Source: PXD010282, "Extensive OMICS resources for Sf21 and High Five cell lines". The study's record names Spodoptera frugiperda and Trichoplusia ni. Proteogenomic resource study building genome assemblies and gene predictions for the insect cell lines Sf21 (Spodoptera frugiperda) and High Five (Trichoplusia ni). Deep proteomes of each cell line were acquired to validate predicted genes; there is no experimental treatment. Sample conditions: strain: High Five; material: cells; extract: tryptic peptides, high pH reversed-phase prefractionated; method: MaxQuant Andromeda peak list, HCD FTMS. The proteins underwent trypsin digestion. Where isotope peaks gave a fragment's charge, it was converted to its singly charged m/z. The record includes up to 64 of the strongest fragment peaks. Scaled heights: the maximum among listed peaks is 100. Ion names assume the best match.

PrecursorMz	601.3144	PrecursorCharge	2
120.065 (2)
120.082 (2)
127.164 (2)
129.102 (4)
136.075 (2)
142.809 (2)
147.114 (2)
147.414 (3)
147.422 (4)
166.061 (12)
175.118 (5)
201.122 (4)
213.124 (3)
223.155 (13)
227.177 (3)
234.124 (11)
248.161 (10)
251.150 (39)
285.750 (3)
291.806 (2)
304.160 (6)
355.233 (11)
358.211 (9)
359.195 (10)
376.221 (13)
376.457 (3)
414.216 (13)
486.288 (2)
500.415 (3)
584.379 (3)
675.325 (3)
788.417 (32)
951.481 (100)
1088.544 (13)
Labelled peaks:
* 175.118 = y1
* 304.160 = y2
* 675.325 = y5
* 788.417 = y6
* 951.481 = y7
* 1088.544 = y8
* 251.150 = b2
* 414.216 = b3
* 223.155 = a2
* 227.177 = int(LI)
* 136.075 = imm(Y)
Interpretation: LHYLIEEER
Est. probability: 99%
Elemental formula: C54H84N14O17 | Theoretical neutral mass: 1200.6139 Da | Precursor error: +0.3 ppm | Backbone bonds with an ion: 6 of 8 | Neutral mass: 1200.614 Da | Residues whose order the peaks leave open: I5-E7